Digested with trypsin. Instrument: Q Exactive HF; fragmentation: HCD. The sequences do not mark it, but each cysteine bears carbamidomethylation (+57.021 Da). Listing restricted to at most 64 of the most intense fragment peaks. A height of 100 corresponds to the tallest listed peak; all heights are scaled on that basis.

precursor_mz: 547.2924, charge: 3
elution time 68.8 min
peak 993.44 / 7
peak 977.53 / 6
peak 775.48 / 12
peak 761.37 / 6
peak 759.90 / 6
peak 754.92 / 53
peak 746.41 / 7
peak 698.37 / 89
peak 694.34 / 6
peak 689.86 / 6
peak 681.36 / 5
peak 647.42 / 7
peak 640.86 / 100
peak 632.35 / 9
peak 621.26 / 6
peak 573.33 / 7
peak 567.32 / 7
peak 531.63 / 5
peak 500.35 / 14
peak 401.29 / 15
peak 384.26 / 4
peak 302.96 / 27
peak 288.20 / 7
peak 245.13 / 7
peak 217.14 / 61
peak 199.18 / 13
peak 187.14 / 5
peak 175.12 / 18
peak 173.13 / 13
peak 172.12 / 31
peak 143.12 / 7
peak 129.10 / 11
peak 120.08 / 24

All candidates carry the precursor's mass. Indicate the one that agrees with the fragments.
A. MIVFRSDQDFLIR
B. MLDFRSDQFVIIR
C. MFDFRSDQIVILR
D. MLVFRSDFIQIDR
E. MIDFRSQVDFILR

Pick B, MLDFRSDQFVIIR.

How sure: 99%
Peak assignments: 120.08 (F immonium), 175.12 (y1+), 217.14 (a2+), 245.13 (b2+), 288.20 (y2+), 384.26 (y3-NH3+), 401.29 (y3+), 500.35 (y4+), 567.32 (y9++), 632.35 (y10-NH3++), 640.86 (y10++), 647.42 (y5+), 689.86 (y11-NH3++), 698.37 (y11++), 746.41 (y12-NH3++), 754.92 (y12++), 775.48 (y6+), 977.53 (y8+), 993.44 (b8+)